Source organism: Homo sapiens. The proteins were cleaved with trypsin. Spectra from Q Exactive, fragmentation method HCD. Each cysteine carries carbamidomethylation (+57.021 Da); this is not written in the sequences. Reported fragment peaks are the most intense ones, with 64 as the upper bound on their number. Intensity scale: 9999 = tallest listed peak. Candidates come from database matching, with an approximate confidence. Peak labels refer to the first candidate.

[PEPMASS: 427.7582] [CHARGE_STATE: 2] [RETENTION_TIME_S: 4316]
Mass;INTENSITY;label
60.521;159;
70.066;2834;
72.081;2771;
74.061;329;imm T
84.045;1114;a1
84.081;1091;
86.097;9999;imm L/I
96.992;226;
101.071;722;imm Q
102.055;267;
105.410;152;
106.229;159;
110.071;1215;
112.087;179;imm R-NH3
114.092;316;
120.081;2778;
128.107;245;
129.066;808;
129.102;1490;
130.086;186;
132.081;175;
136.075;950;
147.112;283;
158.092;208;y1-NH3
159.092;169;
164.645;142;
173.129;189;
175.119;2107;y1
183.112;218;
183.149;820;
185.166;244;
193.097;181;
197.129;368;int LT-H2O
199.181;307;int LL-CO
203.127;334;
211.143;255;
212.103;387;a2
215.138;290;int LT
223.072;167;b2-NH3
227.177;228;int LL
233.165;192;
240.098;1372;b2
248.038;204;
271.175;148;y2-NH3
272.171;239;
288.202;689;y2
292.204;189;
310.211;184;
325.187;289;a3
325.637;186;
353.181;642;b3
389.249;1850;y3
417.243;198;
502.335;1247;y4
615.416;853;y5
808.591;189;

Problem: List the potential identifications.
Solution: (pyro)-QQLLTLR (high, 95%)

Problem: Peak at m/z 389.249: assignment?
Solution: That's y3 at m/z 389.249, in other words the last 3 residues (TLR), charge 1+.

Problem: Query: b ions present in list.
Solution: b2 and b3.

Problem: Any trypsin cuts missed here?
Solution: Zero missed sites.